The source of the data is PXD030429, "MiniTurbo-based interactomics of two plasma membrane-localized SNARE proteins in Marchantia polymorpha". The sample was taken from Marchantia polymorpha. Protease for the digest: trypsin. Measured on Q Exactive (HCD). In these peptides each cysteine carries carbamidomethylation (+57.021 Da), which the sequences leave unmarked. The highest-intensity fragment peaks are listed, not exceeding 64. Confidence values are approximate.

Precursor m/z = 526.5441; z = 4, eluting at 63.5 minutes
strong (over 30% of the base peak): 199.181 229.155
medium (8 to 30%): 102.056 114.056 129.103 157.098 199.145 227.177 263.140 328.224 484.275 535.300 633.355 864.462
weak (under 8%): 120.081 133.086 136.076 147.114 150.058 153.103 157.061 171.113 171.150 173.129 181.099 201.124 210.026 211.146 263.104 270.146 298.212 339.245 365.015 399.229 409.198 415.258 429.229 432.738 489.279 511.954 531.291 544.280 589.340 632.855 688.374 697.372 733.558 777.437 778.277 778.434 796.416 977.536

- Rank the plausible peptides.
  1. IIGVEPTESSILSGGKPGPHK (99%)

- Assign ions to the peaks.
  102.056 (imm. E); 129.103 (y1-18); 147.114 (y1); 199.181 (a2); 227.177 (b2); 432.738 (y9^2); 489.279 (y10^2); 531.291 (y16^3); 535.300 (y5); 589.340 (y12^2); 632.855 (y13^2); 633.355 (y13^2 13C); 688.374 (y14-18^2); 697.372 (y14^2); 777.437 (y8); 796.416 (y16^2); 864.462 (y9); 977.536 (y10)

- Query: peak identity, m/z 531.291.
  Ion: y16^3. m/z: 531.291. Corresponds to the last 16 residues (PTESSILSGGKPGPHK), charge 3+.

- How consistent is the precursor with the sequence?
  Using the theoretical m/z of 526.5416, one obtains an error of +4.8 ppm.